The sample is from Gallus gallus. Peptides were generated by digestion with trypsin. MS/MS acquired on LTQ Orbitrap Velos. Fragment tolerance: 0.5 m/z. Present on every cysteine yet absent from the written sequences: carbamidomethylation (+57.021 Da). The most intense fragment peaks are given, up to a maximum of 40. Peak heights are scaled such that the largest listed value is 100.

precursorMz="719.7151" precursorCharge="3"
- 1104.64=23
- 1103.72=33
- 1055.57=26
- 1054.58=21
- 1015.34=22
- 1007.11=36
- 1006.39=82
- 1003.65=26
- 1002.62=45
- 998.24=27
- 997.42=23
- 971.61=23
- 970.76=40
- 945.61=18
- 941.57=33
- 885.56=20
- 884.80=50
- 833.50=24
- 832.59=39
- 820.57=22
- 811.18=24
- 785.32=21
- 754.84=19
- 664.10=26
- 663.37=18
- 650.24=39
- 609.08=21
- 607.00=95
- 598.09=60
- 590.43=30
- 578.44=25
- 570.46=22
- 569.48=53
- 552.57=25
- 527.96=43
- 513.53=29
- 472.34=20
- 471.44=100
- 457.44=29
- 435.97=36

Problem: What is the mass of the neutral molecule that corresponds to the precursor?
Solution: First m/z − 1.00728, then × 3: 2156.123 Da.

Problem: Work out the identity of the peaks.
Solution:
590.43,y6
832.59,y8 +NK
945.61,y9 +L
1002.62,y10 +G
1103.72,y11 +T
552.57,y11 2+
609.08,y12 2+ +L
754.84,y15 2+ +YGA
513.53,b4
435.97,b7 2+ +HYG
941.57,b8 +A
471.44,b8 2+
1054.58,b9 +L
527.96,b9 2+
578.44,b10 2+ +T
607.00,b11 2+ +G
663.37,b12 2+ +L
884.80,b16 2+
970.76,b18 2+ +TA
1006.39,b19 2+ +A
569.48,b10-H2O 2+
598.09,b11-H2O 2+
811.18,b15-H2O 2+
833.50,y8 M+1
1003.65,y10 M+1
1104.64,y11 M+1

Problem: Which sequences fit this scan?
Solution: LNERHYGALTGLNKAETAAK (prob. 0.99)

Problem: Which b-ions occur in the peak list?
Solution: b4, b7, b8, b9, b10, b11, b12, b16, b18 and b19.